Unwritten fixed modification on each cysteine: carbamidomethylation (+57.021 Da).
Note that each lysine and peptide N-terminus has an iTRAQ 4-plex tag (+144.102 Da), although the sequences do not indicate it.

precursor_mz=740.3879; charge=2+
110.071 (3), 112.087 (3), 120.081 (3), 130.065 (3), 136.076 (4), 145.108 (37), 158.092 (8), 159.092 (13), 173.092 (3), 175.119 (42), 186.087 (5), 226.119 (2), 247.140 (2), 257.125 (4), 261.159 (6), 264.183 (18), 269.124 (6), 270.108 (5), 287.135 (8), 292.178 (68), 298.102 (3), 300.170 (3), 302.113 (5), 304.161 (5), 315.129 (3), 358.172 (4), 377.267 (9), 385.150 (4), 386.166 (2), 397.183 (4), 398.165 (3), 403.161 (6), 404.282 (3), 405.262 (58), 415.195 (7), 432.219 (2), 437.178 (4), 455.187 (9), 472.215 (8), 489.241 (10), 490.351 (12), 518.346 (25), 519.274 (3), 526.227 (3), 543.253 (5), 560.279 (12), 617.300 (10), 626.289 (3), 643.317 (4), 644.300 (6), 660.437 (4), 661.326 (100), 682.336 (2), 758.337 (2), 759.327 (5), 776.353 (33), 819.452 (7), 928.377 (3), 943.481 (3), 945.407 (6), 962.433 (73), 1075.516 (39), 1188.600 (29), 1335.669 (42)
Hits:
- FLIWDTAGQER: 0.99
Modifications: only the fixed ones
Precursor mass error: -1.8 ppm
Precursor neutral mass: 1478.761 Da
Stretches of unproven order: none
Labelled peaks:
110.071 3 ?
112.087 3 imm(R-NH3)
120.081 3 imm(F)
130.065 3 ?
136.076 4 ?
145.108 37 cleaved tag
158.092 8 y1-NH3
159.092 13 imm(W)
173.092 3 internal TA
175.119 42 y1
186.087 5 internal GQ
226.119 2 ?
247.140 2 ?
257.125 4 internal AGQ
261.159 6 ?
264.183 18 a1
269.124 6 ?
270.108 5 ?
287.135 8 y2-NH3
292.178 68 b1
298.102 3 ?
300.170 3 internal IW
302.113 5 internal WD
304.161 5 y2
315.129 3 internal GQE
358.172 4 internal TAGQ
377.267 9 a2
385.150 4 internal WDT-H2O
386.166 2 internal AGQE
397.183 4 ?
398.165 3 ?
403.161 6 internal WDT
404.282 3 ?
405.262 58 b2
415.195 7 y3-NH3
432.219 2 y3
437.178 4 ?
455.187 9 ?
472.215 8 y4-NH3
489.241 10 y4
490.351 12 a3
518.346 25 b3
519.274 3 ?
526.227 3 ?
543.253 5 y5-NH3
560.279 12 y5
617.300 10 ?
626.289 3 ?
643.317 4 y6-H2O
644.300 6 y6-NH3
660.437 4 ?
661.326 100 y6
682.336 2 ?
758.337 2 y7-H2O
759.327 5 y7-NH3
776.353 33 y7
819.452 7 b5
928.377 3 ?
943.481 3 ?
945.407 6 y8-NH3
962.433 73 y8
1075.516 39 y9
1188.600 29 y10
1335.669 42 ?

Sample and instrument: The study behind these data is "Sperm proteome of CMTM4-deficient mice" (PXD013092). The origin of the sample is Mus musculus. Sample conditions: material: sperm; itraq mix: Cmtm4 knockout and wild type. Digestion was done with trypsin. Instrument used: Q Exactive.